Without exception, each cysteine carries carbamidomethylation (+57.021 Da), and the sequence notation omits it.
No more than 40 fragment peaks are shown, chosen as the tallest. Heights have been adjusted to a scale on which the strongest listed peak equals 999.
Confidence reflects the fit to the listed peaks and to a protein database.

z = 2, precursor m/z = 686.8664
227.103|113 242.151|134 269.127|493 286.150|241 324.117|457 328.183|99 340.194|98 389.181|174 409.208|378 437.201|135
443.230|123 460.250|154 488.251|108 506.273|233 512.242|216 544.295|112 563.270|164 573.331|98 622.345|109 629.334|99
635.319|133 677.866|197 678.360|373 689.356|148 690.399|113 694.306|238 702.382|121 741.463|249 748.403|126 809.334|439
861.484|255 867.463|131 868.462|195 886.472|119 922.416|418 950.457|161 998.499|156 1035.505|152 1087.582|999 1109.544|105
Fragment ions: 227.10 internal PE; 269.13 b2-17; 286.15 b2; 506.27 y4; 512.24 b4; 544.30 y9(2+); 622.35 y10(2+); 635.32 y5; 677.87 precursor-18(2+); 678.36 precursor-17(2+); 748.40 y6; 861.48 y7; 867.46 b7; 998.50 b8; 1087.58 y9
Best candidate: ERPELLEMLSR (confidence 99%)
Modifications: none | Calculated monoisotopic mass: 1371.7180 Da | Precursor mass error: +0.2 ppm | Intensity explained: 45% | Neutral mass: 1371.718 Da

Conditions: Sample from Arabidopsis thaliana. Sample conditions: extract: IgG bead affinity purification, in-gel tryptic digest. Digestion enzyme: trypsin. Instrument: maXis.